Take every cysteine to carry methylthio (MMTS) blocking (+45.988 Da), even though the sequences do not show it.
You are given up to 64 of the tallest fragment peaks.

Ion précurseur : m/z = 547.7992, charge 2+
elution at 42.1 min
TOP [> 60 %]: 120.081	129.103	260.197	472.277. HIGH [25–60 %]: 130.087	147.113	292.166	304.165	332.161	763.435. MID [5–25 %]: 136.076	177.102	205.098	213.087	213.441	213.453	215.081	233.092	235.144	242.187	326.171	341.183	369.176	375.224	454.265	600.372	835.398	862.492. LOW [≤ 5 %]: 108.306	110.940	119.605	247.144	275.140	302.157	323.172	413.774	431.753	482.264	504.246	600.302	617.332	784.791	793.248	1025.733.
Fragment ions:
147.113	y1 +K
260.197	y2 +L
375.224	y3 +D
472.277	y4 +P
600.372	y5 +K
763.435	y6 +Y
431.753	y7^2 +V
233.092	b2 +(+27.99)-GF
332.161	b3 +V
835.398	b7
129.103	y1-H2O
130.087	y1-NH3
242.187	y2-H2O
454.265	y4-H2O
215.081	b2-H2O
205.098	a2
304.165	a3
213.087	internal-PD
247.144	internal-FV
292.166	internal-YK
326.171	internal-PDL
341.183	internal-KPD
504.246	internal-YKPD
120.081	Imm-F
136.076	Imm-Y
Best match: (+27.99)-GFVYKPDLK
Certainty: 90%
Other possibilities: none found
Mods: formylation on the N-terminus | Chemical formula: C53H79N11O14 | Precursor mass error: +2.8 ppm | Cleavages seen: 7 of 8 | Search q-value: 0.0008 | Protein match: Fibrillin-1 (Fbn1, Q61554) | Order not shown by the fragments: G1-F2

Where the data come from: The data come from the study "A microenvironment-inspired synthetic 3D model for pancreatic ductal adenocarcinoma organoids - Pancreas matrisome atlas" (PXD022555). organism=Mus musculus. Conditions of this sample: strain: C57BL/6; material: pancreas; health: normal; extract: extracellular matrix proteins. For digestion, trypsin was used. These spectra were measured on Q Exactive HF-X.